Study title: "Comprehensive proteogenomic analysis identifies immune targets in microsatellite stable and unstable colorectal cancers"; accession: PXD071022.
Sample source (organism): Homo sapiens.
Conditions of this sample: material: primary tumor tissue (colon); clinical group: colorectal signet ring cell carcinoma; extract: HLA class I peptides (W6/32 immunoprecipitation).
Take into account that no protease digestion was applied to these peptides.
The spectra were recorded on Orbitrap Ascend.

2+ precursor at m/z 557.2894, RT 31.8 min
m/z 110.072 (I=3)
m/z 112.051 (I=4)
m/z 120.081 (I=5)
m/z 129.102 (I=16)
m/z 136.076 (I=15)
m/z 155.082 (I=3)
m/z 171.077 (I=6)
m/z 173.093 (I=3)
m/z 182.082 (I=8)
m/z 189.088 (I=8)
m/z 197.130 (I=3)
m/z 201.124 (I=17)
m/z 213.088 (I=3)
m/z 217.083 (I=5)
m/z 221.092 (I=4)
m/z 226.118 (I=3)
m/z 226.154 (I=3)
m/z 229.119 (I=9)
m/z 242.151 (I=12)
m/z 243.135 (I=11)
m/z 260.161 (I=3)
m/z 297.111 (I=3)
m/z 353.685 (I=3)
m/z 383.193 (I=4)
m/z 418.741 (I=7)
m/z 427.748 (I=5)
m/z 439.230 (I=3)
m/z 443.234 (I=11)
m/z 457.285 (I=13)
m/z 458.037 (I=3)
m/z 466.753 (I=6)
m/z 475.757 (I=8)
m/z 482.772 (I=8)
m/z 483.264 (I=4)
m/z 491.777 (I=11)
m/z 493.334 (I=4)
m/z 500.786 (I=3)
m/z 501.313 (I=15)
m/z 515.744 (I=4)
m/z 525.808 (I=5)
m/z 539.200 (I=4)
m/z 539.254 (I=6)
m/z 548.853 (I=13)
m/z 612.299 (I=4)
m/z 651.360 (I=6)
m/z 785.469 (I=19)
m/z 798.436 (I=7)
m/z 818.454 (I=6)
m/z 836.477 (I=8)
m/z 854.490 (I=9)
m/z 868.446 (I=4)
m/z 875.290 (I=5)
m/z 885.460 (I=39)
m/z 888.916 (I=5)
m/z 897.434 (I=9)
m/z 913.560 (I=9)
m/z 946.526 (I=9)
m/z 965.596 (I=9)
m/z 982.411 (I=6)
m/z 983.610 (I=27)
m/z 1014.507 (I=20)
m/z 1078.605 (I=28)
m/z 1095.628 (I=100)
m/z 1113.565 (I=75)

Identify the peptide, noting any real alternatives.
VESFARKNY
Certainty: almost certain
Could also be: none

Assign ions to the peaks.
182.082 y1 +Y
651.360 y5
798.436 y6 +F
885.460 y7 +S
443.234 y7^2+
1014.507 y8 +E
229.119 b2 +VE
818.454 b7
466.753 b8^2+ +N
201.124 a2
120.081 immonium F
136.076 immonium Y